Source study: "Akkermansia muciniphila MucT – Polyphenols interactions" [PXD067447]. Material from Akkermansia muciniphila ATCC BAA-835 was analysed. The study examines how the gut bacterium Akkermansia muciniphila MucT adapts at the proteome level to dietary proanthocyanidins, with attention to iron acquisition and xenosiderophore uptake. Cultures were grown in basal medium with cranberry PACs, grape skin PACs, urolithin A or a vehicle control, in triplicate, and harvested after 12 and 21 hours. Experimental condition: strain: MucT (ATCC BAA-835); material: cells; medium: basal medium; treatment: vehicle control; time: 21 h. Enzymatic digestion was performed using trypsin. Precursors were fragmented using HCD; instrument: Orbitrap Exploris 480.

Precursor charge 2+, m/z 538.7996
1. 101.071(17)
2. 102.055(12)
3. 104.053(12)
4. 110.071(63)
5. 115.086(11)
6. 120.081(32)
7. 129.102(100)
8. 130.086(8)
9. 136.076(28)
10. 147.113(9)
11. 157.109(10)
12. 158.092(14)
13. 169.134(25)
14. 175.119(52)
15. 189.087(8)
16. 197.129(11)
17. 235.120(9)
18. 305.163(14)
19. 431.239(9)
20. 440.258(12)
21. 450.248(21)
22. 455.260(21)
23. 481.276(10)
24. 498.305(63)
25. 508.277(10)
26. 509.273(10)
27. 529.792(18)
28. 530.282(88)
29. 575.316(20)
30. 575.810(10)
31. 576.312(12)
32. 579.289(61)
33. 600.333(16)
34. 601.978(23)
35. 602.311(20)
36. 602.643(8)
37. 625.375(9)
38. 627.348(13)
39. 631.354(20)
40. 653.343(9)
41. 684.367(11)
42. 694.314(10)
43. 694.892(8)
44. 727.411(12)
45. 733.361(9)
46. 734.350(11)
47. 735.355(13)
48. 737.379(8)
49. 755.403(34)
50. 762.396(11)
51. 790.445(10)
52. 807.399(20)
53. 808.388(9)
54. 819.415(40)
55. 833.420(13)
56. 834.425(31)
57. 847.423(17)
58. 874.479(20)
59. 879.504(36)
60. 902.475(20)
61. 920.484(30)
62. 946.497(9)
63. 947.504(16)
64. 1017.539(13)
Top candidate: RLLDEGAFR
Posterior probability: 99%
Other contenders: nothing close
Error: +6.7 ppm
Bonds covered: 8 of 8
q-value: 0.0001
Taxon: Akkermansia muciniphila
Observed mass: 1075.585 Da
Residues whose order the peaks leave open: none
Matched peaks:
m/z 175.119: y1
m/z 450.248: y4
m/z 579.289: y5
m/z 694.314: y6
m/z 807.399: y7
m/z 920.484: y8
m/z 498.305: b4
m/z 627.348: b5
m/z 684.367: b6
m/z 755.403: b7
m/z 902.475: b8
m/z 157.109: y1-H2O
m/z 158.092: y1-NH3
m/z 305.163: y2-NH3
m/z 481.276: b4-NH3
m/z 727.411: a7
m/z 874.479: a8
m/z 529.792: precursor-H2O++
m/z 530.282: precursor-NH3++
m/z 102.055: imm(E)
m/z 120.081: imm(F)
Likely co-fragmented peptide: SGIGMSIAANR, charge 2, m/z 538.78; its peaks: y4 431.239, y6 631.354, y7 762.396, y8 819.415